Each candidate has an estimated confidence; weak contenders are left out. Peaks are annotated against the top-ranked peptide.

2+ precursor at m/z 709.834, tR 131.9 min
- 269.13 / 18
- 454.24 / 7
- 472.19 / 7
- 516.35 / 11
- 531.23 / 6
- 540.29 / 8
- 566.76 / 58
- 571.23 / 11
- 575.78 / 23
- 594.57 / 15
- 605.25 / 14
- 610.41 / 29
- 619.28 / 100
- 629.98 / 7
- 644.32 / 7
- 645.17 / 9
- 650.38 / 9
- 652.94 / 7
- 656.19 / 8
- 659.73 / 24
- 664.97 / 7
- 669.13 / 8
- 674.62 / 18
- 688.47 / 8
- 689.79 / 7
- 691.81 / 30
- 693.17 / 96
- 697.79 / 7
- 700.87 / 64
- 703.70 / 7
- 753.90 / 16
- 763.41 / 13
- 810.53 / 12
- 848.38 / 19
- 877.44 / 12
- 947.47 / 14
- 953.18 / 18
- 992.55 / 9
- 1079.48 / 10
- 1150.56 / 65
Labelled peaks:
mz,ion
269.13,y2
656.19,y6
650.38,b3
763.41,b4
877.44,b5
992.55,b6
1079.48,b7
1150.56,b8
700.87,parent-H2O^2
Peptide: [+229.1629]-EYQLNDSASY, 99%
Molecular formula: C59[13C]4H92N13[15N]O23 | Explained intensity: 25% | Cleavages seen: 6 of 9 | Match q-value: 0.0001 | Cleavage: one end was not made by the enzyme | Stretches of unproven order: E1-Q3, S9-Y10

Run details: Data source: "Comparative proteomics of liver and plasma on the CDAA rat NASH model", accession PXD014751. Source species: Rattus norvegicus. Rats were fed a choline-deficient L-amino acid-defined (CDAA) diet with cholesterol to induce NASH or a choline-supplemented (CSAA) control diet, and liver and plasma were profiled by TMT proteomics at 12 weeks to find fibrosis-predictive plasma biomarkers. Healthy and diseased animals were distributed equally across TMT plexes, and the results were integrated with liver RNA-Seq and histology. Sample details: strain: Han Wistar (RjHan:WI); time: 12 weeks on diet; diet: CDAA and CSAA animals mixed in one TMT plex. The digest was prepared with trypsin. MS2 spectra: CID, acquired on Orbitrap Fusion Lumos. Low-resolution MS/MS; allow 0.5 m/z on fragment masses.